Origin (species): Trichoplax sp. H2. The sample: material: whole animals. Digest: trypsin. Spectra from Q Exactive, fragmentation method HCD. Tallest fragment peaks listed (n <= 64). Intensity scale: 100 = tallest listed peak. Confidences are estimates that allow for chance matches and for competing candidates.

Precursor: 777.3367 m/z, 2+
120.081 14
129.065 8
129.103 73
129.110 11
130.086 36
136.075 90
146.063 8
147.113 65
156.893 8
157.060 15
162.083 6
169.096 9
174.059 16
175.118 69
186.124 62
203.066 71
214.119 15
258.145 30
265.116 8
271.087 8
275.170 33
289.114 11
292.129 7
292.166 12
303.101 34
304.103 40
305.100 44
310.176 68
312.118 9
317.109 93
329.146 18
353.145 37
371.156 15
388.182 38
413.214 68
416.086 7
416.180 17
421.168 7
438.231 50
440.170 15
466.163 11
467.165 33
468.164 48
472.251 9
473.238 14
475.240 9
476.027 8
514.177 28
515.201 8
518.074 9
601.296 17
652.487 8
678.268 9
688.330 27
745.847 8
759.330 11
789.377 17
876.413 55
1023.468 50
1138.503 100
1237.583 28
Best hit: SDNVDFSTSYYQK, probability 0.90
Chemical formula: C68H96N16O26
Share of listed intensity explained: 60%
Cleavages seen: 11 of 12
From protein: Voltage-dependent anion-selective channel protein 2 (TRIADDRAFT_38158, B3S657)
Protein positions: 183-195
What each peak is: y1 at 147.113 | y2 at 275.170 | y3 at 438.231 | y4 at 601.296 | y5 at 688.330 | y6 at 789.377 | y7 at 876.413 | y8 at 1023.468 | y9 at 1138.503 | y10 at 1237.583 | b2 at 203.066 | b3 at 317.109 | b4 at 416.180 | b6 at 678.268 | y1-H2O at 129.103 | y1-NH3 at 130.086 | y2-NH3 at 258.145 | b5-NH3 at 514.177 | a3 at 289.114 | a4 at 388.182 | NV-CO internal at 186.124 | NV internal at 214.119 | YQ internal at 292.129 | DNV internal at 329.146 | immonium F at 120.081 | immonium Y at 136.075